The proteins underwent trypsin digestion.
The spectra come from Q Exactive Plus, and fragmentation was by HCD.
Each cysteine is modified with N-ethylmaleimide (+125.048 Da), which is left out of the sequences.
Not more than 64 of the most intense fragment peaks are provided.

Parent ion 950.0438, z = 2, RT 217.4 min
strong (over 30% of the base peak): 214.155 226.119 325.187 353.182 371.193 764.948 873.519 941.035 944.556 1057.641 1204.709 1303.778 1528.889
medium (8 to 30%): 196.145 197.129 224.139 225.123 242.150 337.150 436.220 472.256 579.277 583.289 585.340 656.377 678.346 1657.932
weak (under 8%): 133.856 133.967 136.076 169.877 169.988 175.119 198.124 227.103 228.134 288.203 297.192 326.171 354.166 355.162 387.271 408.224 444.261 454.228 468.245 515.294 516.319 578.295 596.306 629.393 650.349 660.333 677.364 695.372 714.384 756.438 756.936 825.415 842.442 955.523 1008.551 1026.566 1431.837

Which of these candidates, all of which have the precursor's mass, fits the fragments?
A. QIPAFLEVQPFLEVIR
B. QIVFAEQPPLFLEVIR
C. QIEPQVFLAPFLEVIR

The answer is C.

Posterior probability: 99%
Peak identities:
- y1, 175.119
- y2, 288.203
- y3, 387.271
- y4, 516.319
- y5, 629.393
- y7, 873.519
- y8, 944.556
- y9, 1057.641
- y10, 1204.709
- y11, 1303.778
- y12, 1431.837
- y13, 1528.889
- y13++, 764.948
- y14, 1657.932
- b2, 242.150
- b3, 371.193
- b4, 468.245
- b5, 596.306
- b6, 695.372
- b7, 842.442
- b8, 955.523
- b9, 1026.566
- y13-NH3++, 756.438
- b2-H2O, 224.139
- b2-NH3, 225.123
- b3-H2O, 353.182
- b3-NH3, 354.166
- b5-H2O, 578.295
- b5-NH3, 579.277
- b6-H2O, 677.364
- b6-NH3, 678.346
- b7-NH3, 825.415
- b9-H2O, 1008.551
- a2, 214.155
- parent-H2O++, 941.035
- int. PQ-CO, 198.124
- int. PQ, 226.119
- int. EP, 227.103
- int. QV, 228.134
- int. PQV, 325.187
- int. EPQ-H2O, 337.150
- int. EPQ, 355.162
- int. EPQV, 454.228
- int. PQVF, 472.256
- int. PQVFL, 585.340
- int. PQVFLA, 656.377
- y13-NH3++ isotope, 756.936